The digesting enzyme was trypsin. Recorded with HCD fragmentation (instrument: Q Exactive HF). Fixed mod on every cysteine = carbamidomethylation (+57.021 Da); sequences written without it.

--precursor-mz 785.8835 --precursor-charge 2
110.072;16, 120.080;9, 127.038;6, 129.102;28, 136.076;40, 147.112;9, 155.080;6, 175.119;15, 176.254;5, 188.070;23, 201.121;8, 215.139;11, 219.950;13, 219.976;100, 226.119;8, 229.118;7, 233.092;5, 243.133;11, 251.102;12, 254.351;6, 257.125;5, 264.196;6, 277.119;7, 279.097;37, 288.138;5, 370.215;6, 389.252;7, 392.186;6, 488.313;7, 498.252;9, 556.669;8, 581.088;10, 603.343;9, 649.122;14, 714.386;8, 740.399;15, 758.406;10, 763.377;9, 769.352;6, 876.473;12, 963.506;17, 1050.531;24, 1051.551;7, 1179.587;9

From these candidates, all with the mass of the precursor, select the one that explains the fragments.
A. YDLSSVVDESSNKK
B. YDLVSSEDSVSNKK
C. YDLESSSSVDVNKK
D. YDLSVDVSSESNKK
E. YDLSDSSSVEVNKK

Choice C, YDLESSSSVDVNKK.

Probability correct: 99%
Annotation:
y1: 147.112
y3: 389.252
y4: 488.313
y5: 603.343
y8: 876.473
y9: 963.506
y10: 1050.531
y11: 1179.587
b2: 279.097
b3: 392.186
y1-H2O: 129.102
a2: 251.102
immonium Y: 136.076